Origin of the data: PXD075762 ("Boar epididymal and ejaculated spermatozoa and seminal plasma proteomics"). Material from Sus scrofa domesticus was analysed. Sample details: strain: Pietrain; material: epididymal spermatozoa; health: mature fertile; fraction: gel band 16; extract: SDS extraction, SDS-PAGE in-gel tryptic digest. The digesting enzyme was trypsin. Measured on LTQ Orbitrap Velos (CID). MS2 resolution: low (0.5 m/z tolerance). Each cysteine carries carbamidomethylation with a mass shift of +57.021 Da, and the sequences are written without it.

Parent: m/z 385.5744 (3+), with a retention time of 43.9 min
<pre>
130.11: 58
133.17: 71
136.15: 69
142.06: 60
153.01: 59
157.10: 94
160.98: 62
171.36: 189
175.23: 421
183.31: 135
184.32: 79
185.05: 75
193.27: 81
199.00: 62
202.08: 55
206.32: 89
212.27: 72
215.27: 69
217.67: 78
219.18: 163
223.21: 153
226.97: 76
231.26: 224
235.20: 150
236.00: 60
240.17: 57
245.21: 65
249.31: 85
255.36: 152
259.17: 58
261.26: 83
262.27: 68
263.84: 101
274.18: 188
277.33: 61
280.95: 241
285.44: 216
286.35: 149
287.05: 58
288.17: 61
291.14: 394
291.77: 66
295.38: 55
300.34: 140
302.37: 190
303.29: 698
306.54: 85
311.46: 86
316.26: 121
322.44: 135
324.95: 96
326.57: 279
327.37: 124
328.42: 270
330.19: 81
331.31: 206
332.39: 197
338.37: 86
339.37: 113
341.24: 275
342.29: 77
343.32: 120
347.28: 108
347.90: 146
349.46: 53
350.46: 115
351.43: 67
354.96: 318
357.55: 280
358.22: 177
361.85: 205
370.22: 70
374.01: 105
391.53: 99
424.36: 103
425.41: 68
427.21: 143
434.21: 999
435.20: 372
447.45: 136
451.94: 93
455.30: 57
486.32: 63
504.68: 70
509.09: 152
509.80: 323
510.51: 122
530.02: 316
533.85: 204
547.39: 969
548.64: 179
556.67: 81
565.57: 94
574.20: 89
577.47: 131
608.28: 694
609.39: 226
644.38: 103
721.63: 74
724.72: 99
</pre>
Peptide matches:
- KPIIGVLMQR (99%)
Modified residues: none
Chemical formula: C52H95N15O12S
Calculated mass: 1153.7005 Da
Error: +0.7 ppm
Matched intensity: 30%
Backbone bonds with an ion: 6 of 9
Peak assignments:
ion	m/z
y1	175.23
b5^2+	255.36
y2	303.29
b3	339.37
y3	434.21
y3 M+1	435.20
y4	547.39
b6	608.28
b6 M+1	609.39
b7	721.63